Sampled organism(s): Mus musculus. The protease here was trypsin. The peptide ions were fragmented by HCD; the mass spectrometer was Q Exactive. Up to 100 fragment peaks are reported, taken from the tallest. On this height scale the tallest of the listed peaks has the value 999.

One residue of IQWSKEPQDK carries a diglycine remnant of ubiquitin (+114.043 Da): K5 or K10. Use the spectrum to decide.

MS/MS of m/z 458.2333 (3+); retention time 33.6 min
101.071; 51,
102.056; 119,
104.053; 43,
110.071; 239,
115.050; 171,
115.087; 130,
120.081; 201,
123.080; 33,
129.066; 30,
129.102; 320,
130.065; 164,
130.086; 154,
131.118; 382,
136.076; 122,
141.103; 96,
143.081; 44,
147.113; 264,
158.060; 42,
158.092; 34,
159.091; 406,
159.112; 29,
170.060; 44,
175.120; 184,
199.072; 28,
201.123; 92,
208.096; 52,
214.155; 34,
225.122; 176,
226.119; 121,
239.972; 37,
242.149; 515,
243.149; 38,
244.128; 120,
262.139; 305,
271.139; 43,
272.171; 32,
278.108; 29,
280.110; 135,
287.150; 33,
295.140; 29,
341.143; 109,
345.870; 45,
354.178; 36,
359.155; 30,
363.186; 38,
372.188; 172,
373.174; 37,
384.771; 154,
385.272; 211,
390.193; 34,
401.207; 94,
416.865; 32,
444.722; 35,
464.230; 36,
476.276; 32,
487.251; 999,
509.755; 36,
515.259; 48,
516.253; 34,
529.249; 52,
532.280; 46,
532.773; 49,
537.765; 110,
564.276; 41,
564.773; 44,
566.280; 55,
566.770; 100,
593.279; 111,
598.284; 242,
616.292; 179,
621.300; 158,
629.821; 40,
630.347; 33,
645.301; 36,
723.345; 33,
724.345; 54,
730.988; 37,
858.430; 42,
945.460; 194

The peptide is IQWSK[GG]EPQDK; the site is K5. Localization to K5 is in line with y1 at 147.113, y2 at 262.139 and y4 at 487.251; localization to K10 is not.

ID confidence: 0.99
Annotated peaks: y1 +K (147.113) | y2 +D (262.139) | y3 +Q (390.193) | y4 +P (487.251) | y4++ (244.128) | y5 +E (616.292) | y6 +K[GG] (858.430) | y7 +S (945.460) | y8++ +W (566.280) | b2 +IQ (242.149) | b4 +WS (515.259) | y1-H2O (129.102) | y1-NH3 (130.086) | y3-H2O (372.188) | y3-NH3 (373.174) | y5-H2O (598.284) | y7-H2O++ (464.230) | y9-H2O++ (621.300) | b2-NH3 (225.122) | a2 (214.155) | internal-PQ (226.119) | internal-PQD (341.143) | internal-WSK[GG] (516.253) | internal-WSK[GG]E (645.301) | imm Q (101.071) | imm E (102.056) | imm W (159.091)